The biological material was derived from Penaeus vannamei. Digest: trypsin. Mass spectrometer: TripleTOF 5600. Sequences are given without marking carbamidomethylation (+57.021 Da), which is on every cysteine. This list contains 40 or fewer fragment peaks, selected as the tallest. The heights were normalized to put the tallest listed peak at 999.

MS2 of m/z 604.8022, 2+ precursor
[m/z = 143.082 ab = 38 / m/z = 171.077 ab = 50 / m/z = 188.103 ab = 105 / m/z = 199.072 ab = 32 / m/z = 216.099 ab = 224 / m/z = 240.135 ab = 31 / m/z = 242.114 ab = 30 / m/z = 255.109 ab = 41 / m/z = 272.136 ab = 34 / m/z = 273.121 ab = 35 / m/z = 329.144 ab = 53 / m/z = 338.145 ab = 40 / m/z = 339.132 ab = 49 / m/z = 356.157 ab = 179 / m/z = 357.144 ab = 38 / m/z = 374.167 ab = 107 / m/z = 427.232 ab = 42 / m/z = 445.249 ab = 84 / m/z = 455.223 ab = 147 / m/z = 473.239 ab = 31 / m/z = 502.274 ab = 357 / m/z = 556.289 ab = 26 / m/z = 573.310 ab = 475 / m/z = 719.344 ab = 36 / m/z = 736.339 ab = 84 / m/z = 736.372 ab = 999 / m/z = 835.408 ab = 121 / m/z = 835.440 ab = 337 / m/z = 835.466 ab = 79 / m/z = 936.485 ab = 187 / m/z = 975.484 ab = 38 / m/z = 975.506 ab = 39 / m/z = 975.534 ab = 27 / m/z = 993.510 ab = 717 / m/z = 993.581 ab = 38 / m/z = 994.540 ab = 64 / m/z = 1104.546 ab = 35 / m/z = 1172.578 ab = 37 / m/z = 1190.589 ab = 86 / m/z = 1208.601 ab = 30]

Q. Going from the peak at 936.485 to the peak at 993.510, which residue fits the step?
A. gap=57.025; residue=glycine (G); residue mass=57.021

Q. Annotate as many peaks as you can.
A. y7 = 736.372, y10 = 993.510, y6 = 573.310, y5 = 502.274, y8 = 835.440, b2 = 216.099, y9 = 936.485, b4-H2O = 356.157, b5-H2O = 455.223, b4 = 374.167, a2 = 188.103, y4 = 445.249, b3-H2O = 255.109, y10-H2O = 975.506, b4-NH3 = 357.144, y7-NH3 = 719.344, b3 = 273.121, y2-NH3 = 272.136, b2-NH3 = 199.072, b5 = 473.239, prec = 1208.601, y6-NH3 = 556.289

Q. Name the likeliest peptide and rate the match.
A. {"NTGTVYAGGVNR": "99%"}

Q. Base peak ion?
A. The signal at m/z 736.372 is annotated y7: the last 7 residues (YAGGVNR), charge 1+.